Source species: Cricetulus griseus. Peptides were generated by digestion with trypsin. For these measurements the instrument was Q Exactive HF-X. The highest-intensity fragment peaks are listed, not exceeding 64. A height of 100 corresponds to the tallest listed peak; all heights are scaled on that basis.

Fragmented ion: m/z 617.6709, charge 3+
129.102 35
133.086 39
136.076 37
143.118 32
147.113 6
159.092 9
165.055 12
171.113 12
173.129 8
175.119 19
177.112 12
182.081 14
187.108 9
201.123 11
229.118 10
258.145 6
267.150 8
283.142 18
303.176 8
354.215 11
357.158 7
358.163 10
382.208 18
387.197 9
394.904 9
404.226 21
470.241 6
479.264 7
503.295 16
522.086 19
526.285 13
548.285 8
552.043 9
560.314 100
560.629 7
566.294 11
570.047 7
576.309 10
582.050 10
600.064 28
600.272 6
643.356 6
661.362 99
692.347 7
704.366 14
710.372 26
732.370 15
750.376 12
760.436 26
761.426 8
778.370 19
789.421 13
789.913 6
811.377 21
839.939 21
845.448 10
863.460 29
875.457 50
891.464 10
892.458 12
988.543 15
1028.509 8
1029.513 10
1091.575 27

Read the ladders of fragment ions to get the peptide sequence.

Precursor (3+) at m/z 617.6709: neutral mass 1849.991 Da.

Start at 19.018 (water plus a proton) and follow the y series from the C-terminus:
y1 175.119: +156.101 = R
y2 303.176: +128.057 = Q
y3 404.226: +101.050 = T
y4 503.295: +99.069 = V
y5 560.314: +57.019 = G
y6 661.362: +101.048 = T
y7 760.436: +99.074 = V
y8 875.457: +115.021 = tentatively D
y9 988.543: +113.086 = L/I
Interval from the last y ion to the full peptide (MH+): 862.46 = a gap of unknown composition

b ladder as read from the N-terminus, with a proton (1.007) as the base:
b 382.208: +381.201 = a gap of unknown composition
b 479.264: +97.056 = P
b 566.294: +87.030 = S
b 750.376: +184.082 = a mass that would fit P + S
b 863.460: +113.084 = L/I
b 1091.575: +228.115 = a mass that would fit D + L/I, or E + V

Result: [gap 381.201]PS[gap 184.082]LL[gap 115.021]VTGVTQR, incomplete where a mass is shown. Any L could be I.

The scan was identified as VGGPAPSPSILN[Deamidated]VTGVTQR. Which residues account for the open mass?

Gap 381.201 -> VGGPA (381.201)
Gap 184.082 -> PS (184.085)
Gap 115.021 -> N[Deamidated] (115.027)
The peptide's calculated mass is 1849.990 Da.

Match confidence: very strong, 99%
Fragment assignments:
560.314,y5
661.362,y6
875.457,y8
129.102,a2
863.460,b10
1091.575,b12
760.436,y7
404.226,y3
175.119,y1
283.142,int(GGPA)
382.208,b5
503.295,y4
732.370,b9-H2O
988.543,y9
526.285,int(PSILN[Deamidated])
750.376,b9
354.215,a5
566.294,b7
201.123,int(SI)
845.448,b10-H2O
229.118,int(LN[Deamidated])
387.197,y3-NH3
303.176,y2
173.129,int(SI-CO)
548.285,b7-H2O
479.264,b6
258.145,int(VTG)
643.356,y12 2+